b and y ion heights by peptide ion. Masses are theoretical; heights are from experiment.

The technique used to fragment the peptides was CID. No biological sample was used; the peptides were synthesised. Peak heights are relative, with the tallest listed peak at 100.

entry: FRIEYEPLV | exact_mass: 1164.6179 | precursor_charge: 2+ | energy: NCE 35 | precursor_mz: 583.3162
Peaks
231.170 3 (y2), 304.177 2 (b2), 328.223 44 (y3), 457.266 7 (y4), 468.235 55 (b7(2+)),
524.777 100 (b8(2+)), 546.303 5 (b4), 620.329 2 (y5), 709.367 12 (b5), 838.409 76 (b6),
862.456 2 (y7), 935.462 2 (b7), 1048.546 16 (b8)

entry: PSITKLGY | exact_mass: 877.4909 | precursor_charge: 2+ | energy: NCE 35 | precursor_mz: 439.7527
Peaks
182.081 11 (y1), 185.092 38 (b2), 239.103 11 (y2), 298.176 9 (b3), 320.705 2 (b6(2+)),
347.710 4 (y6(2+)), 349.216 6 (b7(2+)), 352.187 5 (y3), 399.224 7 (b4), 480.282 16 (y4),
527.319 6 (b5), 581.329 86 (y5), 640.403 10 (b6), 694.413 100 (y6), 697.424 7 (b7),
781.445 77 (y7)

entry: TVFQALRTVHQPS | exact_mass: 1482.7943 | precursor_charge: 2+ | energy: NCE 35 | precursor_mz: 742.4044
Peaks
331.161 3 (y3), 412.722 3 (y7(2+)), 459.264 3 (b8(2+)), 468.220 7 (y4), 469.264 3 (y8(2+)),
547.287 2 (b5), 567.289 2 (y5), 568.812 4 (y10(2+)), 577.327 18 (b10(2+)), 641.357 87 (b11(2+)),
642.346 100 (y11(2+)), 660.372 2 (b6), 668.336 5 (y6), 689.883 24 (b12(2+)), 691.881 2 (y12(2+)),
816.473 4 (b7), 824.437 5 (y7), 917.520 3 (b8), 937.521 3 (y8), 1008.559 3 (y9),
1016.589 20 (b9), 1136.617 1 (y10), 1153.648 23 (b10), 1281.706 12 (b11), 1283.686 3 (y11)

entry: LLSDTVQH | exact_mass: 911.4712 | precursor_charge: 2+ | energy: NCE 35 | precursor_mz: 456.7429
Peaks
156.077 1 (y1), 227.175 32 (b2), 314.207 3 (b3), 343.659 1 (y6(2+)), 383.204 3 (y3),
400.201 3 (y7(2+)), 429.234 2 (b4), 484.251 4 (y4), 599.278 5 (y5), 686.310 100 (y6),
799.394 3 (y7)

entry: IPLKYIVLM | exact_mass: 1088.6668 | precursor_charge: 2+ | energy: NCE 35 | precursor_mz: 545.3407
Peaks
211.144 4 (b2), 263.142 27 (y2), 324.228 3 (b3), 362.211 8 (y3), 383.730 2 (y6(2+)),
414.273 16 (b7(2+)), 440.272 2 (y7(2+)), 452.323 4 (b4), 470.815 60 (b8(2+)), 475.295 2 (y4),
488.799 100 (y8(2+)), 615.386 2 (b5), 638.358 1 (y5), 728.471 18 (b6), 766.453 6 (y6),
827.539 53 (b7), 879.537 16 (y7), 940.623 41 (b8), 976.590 7 (y8)

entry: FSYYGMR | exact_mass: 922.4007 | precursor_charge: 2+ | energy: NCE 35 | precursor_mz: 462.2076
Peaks
175.119 1 (y1), 235.108 28 (b2), 306.159 2 (y2), 345.157 9 (y5(2+)), 363.181 29 (y3),
388.673 1 (y6(2+)), 398.171 5 (b3), 526.244 44 (y4), 561.234 5 (b4), 689.308 100 (y5),
776.340 18 (y6)

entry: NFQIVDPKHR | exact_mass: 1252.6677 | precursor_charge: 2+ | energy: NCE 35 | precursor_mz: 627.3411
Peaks
262.119 4 (b2), 312.178 7 (y2), 390.177 26 (b3), 440.273 1 (y3), 496.785 8 (y8(2+)),
503.261 22 (b4), 537.326 100 (y4), 540.285 1 (b9(2+)), 570.320 5 (y9(2+)), 602.330 10 (b5),
652.353 17 (y5), 717.357 18 (b6), 751.421 32 (y6), 864.505 21 (y7), 942.504 2 (b8),
992.564 8 (y8)

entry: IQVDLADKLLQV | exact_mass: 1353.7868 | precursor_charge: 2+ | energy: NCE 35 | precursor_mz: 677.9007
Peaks
242.150 14 (b2), 246.145 11 (y2), 341.218 6 (b3), 359.229 5 (y3), 456.245 6 (b4),
472.313 2 (y4), 498.790 6 (b9(2+)), 555.332 21 (b10(2+)), 569.329 13 (b5), 600.408 4 (y5),
619.361 100 (b11(2+)), 621.359 2 (y11(2+)), 640.366 11 (b6), 715.435 9 (y6), 755.393 8 (b7),
786.472 13 (y7), 883.488 5 (b8), 899.556 4 (y8), 996.572 28 (b9), 1014.583 8 (y9),
1109.656 57 (b10), 1113.651 18 (y10)

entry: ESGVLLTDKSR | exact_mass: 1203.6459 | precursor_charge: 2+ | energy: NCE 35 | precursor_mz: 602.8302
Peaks
175.119 4 (y1), 217.082 1 (b2), 262.151 6 (y2), 274.103 5 (b3), 303.664 1 (y5(2+)),
360.206 3 (y6(2+)), 373.172 11 (b4), 390.246 61 (y3), 416.748 14 (y7(2+)), 466.282 8 (y8(2+)),
486.256 11 (b5), 494.793 37 (y9(2+)), 505.273 19 (y4), 538.309 40 (y10(2+)), 606.321 30 (y5),
700.388 2 (b7), 719.405 89 (y6), 815.415 14 (b8), 832.489 100 (y7), 931.557 4 (y8),
943.509 2 (b9), 988.579 6 (y9), 1030.542 2 (b10)

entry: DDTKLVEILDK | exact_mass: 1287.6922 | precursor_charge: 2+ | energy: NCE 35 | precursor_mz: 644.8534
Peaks
231.061 2 (b2), 332.109 2 (b3), 336.682 1 (b6(2+)), 375.224 7 (y3), 401.203 3 (b7(2+)),
415.255 1 (y7(2+)), 457.745 2 (b8(2+)), 460.204 4 (b4), 479.303 5 (y8(2+)), 488.308 13 (y4),
514.287 17 (b9(2+)), 529.826 100 (y9(2+)), 571.801 4 (b10(2+)), 573.288 11 (b5), 587.340 26 (y10(2+)),
617.350 18 (y5), 672.356 13 (b6), 716.419 20 (y6), 801.399 16 (b7), 829.503 29 (y7),
914.483 14 (b8), 957.598 5 (y8), 1027.567 1 (b9), 1058.646 2 (y9)

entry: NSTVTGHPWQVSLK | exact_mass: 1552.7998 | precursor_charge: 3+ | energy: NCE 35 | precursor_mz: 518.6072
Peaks
174.118 2 (y3(2+)), 202.082 10 (b2), 303.130 2 (b3), 402.198 2 (b4), 429.248 17 (y7(2+)),
490.733 3 (b9(2+)), 497.777 15 (y8(2+)), 503.246 4 (b5), 526.288 7 (y9(2+)), 576.812 41 (y10(2+)),
604.296 2 (b11(2+)), 626.346 58 (y11(2+)), 647.812 1 (b12(2+)), 676.870 100 (y12(2+)), 720.386 12 (y13(2+)),
857.488 3 (y7)

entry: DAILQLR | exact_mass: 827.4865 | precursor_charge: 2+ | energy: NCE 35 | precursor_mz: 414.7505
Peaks
175.119 6 (y1), 187.071 18 (b2), 288.203 11 (y2), 300.155 57 (b3), 321.719 22 (y5(2+)),
529.346 100 (y4), 541.298 4 (b5), 642.430 31 (y5), 654.382 4 (b6)

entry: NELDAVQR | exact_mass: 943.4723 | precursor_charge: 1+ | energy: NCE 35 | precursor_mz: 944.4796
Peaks
303.178 1 (y2), 357.177 2 (b3), 402.246 2 (y3), 472.204 2 (b4), 473.283 100 (y4),
543.241 4 (b5), 588.310 4 (y5), 642.309 4 (b6), 701.394 39 (y6), 830.437 2 (y7)

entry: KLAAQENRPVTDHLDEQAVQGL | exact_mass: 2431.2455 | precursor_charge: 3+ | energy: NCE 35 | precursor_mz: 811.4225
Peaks
317.182 3 (y3), 641.362 1 (b6), 662.354 3 (b12(2+)), 663.320 2 (y12(2+)), 712.854 2 (y13(2+)),
730.884 2 (b13(2+)), 744.389 2 (y7), 787.426 2 (b14(2+)), 844.939 7 (b15(2+)), 896.453 2 (y16(2+)),
909.461 6 (b16(2+)), 973.490 11 (b17(2+)), 1009.008 26 (b18(2+)), 1058.543 100 (b19(2+)), 1060.522 2 (y19(2+)),
1096.041 3 (y20(2+)), 1122.572 10 (b20(2+)), 1151.083 3 (b21(2+)), 1152.583 3 (y21(2+))